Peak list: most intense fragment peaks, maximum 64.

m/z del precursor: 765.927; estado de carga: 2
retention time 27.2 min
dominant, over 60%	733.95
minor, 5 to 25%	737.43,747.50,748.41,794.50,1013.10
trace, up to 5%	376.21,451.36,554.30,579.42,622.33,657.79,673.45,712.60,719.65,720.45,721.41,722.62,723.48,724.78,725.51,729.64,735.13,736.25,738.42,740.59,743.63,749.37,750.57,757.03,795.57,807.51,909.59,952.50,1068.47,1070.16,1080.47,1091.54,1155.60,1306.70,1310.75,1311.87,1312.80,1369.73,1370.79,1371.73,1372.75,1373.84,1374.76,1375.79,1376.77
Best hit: (tmtpro)-AM(ox)VDSQQK(tmtpro) (confidence 90%)
Molecular formula: C52[13C]14H113N13[15N]4O21S; Monoisotopic mass: 1529.8369 Da; Bonds covered: 3 of 7; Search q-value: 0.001; Order taken from the database: A1-D4, S5-Q6
Fragment ions:
- y1+, 451.36
- y2+, 579.42
- y4+, 794.50
- b4+, 737.43
- b7+, 1080.47
- precursor-H2O++, 757.03
- b4+ 13C, 738.42
- y4+ 13C, 795.57

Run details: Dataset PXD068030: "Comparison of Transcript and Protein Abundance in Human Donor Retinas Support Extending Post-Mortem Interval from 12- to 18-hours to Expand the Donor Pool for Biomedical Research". Sample origin: Homo sapiens. Recorded for this sample: material: retina (macular punch inferior to fovea); mixed in multiplex: post-mortem interval 12 h and 18 h, 7 donors; fraction: high pH fraction 22% acetonitrile. Protease for the digest: trypsin. Acquisition: CID on Orbitrap Eclipse. Low-resolution MS/MS; allow 0.5 m/z on fragment masses.